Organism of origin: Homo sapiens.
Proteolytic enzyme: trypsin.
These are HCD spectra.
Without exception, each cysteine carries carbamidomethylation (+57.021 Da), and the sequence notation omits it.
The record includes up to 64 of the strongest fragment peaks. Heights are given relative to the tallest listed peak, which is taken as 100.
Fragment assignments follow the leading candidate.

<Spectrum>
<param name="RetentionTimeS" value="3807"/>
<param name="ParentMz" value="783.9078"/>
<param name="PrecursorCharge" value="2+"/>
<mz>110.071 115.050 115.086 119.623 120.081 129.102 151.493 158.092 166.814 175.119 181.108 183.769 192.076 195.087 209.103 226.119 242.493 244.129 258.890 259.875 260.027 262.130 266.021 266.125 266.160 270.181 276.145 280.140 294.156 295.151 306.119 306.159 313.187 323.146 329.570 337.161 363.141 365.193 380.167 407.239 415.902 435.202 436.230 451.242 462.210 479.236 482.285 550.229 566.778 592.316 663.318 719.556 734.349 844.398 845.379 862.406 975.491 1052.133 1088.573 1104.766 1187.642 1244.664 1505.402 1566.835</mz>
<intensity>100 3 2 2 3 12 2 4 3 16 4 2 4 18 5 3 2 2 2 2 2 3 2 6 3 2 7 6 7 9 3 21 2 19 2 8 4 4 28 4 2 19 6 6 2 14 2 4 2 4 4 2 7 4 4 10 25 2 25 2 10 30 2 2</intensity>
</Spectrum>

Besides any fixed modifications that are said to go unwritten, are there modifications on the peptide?
Reportable modification: yes; carbamylation on the N-terminus.

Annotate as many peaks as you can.
175.119: y1 +R, 306.159: y2 +M, 435.202: y3 +E, 550.229: y4 +D, 663.318: y5 +L, 734.349: y6 +A, 862.406: y7 +Q, 975.491: y8 +L, 1088.573: y9 +L, 1187.642: y10 +V, 1244.664: y11 +G, 115.050: b1 +[Carbamyl]-A, 323.146: b3 +AH, 380.167: b4 +G, 479.236: b5 +V, 592.316: b6 +L, 844.398: y7-H2O, 845.379: y7-NH3, 158.092: a2, 295.151: a3, 451.242: a5, 181.108: int(AH-CO), 195.087: int(HG), 209.103: int(AH), 266.125: int(AHG), 270.181: int(GVL), 294.156: int(HGV), 313.187: int(LQA), 365.193: int(AHGV), 407.239: int(HGVL), 110.071: imm(H)

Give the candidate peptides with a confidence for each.
  [Carbamyl]-AAHGVLLQALDEMR (confidence 0.99)

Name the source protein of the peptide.
Immunity-related GTPase family Q protein (IRGQ, Q8WZA9), residues 596 to 609.

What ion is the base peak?
The ion observed at m/z 110.071 is imm(H). It represents the immonium ion of histidine.

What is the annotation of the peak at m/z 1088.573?
The peak at m/z 1088.573 is y9: the last 9 residues (LLQALDEMR), charge 1+.